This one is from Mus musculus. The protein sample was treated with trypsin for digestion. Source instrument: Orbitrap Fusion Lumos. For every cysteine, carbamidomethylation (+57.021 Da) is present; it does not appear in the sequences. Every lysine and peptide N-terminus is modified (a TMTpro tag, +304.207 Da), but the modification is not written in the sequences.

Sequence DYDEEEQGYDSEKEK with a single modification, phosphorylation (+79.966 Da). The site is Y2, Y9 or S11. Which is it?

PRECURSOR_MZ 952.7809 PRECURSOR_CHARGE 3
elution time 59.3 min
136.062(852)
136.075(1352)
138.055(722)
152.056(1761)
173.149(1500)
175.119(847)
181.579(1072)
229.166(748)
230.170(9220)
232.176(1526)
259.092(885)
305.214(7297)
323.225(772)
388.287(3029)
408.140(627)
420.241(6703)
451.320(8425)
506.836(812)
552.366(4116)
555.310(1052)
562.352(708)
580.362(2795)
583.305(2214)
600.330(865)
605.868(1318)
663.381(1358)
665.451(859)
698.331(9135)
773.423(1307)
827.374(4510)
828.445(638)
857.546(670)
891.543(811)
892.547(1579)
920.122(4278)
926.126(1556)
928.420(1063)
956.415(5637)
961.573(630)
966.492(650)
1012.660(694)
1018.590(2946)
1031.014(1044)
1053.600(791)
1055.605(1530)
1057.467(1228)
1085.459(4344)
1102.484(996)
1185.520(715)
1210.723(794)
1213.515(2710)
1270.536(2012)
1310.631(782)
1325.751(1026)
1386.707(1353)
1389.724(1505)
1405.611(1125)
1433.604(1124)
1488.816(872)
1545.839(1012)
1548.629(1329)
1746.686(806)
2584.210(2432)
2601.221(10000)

The peptide is DYDEEEQGYDS[Phospho]EKEK, with the modification on S11. ion(s): b9 at 1433.604 and b10 at 1548.629 | fits: S11 | does not fit: Y9. S11 fits b3 at 698.331, b4 at 827.374 and b5 at 956.415; the alternative, Y2, fails to.

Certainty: 99%
Annotated peaks: y1 (451.320); y2 (580.362); y3 (1012.660); y3^2 (506.836); b1 (420.241); b2 (583.305); b3 (698.331); b4 (827.374); b5 (956.415); b6 (1085.459); b7 (1213.515); b8 (1270.536); b9 (1433.604); b10 (1548.629); y2-H2O (562.352); y5-H3PO4 (1210.723); y5-H3PO4^2 (605.868); y6-H3PO4 (1325.751); y6-H3PO4^2 (663.381); y7-H3PO4 (1488.816); y8-H3PO4 (1545.839); y8-H3PO4^2 (773.423); y11-H3PO4^2 (966.492); y12-H3PO4^2 (1031.014); b12-H3PO4 (1746.686); a2 (555.310); a5 (928.420); a6 (1057.467); a7 (1185.520); a9 (1405.611); p-H3PO4^3 (920.122); int EE (259.092); int YDE (408.140); immonium Y (136.075); tag ion (305.214)